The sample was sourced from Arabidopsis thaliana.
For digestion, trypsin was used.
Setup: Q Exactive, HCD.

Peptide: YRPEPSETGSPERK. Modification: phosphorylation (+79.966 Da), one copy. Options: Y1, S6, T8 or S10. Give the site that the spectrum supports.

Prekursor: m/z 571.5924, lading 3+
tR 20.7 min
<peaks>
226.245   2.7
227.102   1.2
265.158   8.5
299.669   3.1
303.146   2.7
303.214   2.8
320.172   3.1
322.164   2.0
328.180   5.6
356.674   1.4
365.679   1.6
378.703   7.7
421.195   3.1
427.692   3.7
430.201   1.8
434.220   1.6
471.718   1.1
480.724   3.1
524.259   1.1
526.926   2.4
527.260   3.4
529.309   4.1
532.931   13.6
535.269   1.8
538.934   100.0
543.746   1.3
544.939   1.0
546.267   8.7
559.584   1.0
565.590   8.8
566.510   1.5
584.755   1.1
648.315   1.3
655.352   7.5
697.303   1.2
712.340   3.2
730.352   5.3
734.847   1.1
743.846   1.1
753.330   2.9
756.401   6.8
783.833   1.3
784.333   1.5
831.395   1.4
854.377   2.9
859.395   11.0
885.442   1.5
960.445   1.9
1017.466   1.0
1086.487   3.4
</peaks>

S10 is the modified position, so the peptide reads YRPEPSETGS[Phospho]PERK. The ions b8^2 at 480.724, y6 at 753.330 and b8 at 960.445 fit S10 and not T8. Localization to S10 is in line with y7^2 at 427.692, b6 at 730.352 and b7 at 859.395; localization to S6 is not. Ion evidence (b4 at 546.267, b6 at 730.352 and b7 at 859.395) fits S10, not Y1.

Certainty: very strong
Identified fragments: int(PE) = 227.102, y4^2 = 265.158, y5-H3PO4^2 = 299.669, b2-NH3 = 303.146, y2 = 303.214, b2 = 320.172, b5^2 = 322.164, y6-H3PO4^2 = 328.180, b6-H2O^2 = 356.674, b6^2 = 365.679, y7-H3PO4^2 = 378.703, b7-H2O^2 = 421.195, y7^2 = 427.692, b7^2 = 430.201, b8-H2O^2 = 471.718, b8^2 = 480.724, y4 = 529.309, y10-H3PO4^2 = 535.269, precursor-H3PO4^3 = 538.934, b10-H3PO4^2 = 543.746, b4 = 546.267, precursor-H2O^3 = 565.590, y12-H3PO4^2 = 648.315, y6-H3PO4 = 655.352, y12^2 = 697.303, b6-H2O = 712.340, b6 = 730.352, b13-H3PO4^2 = 734.847, y6 = 753.330, y7-H3PO4 = 756.401, b13^2 = 783.833, b13^2+i = 784.333, a7 = 831.395, y7 = 854.377, b7 = 859.395, y8-H3PO4 = 885.442, b8 = 960.445, b9 = 1017.466, b10-H3PO4 = 1086.487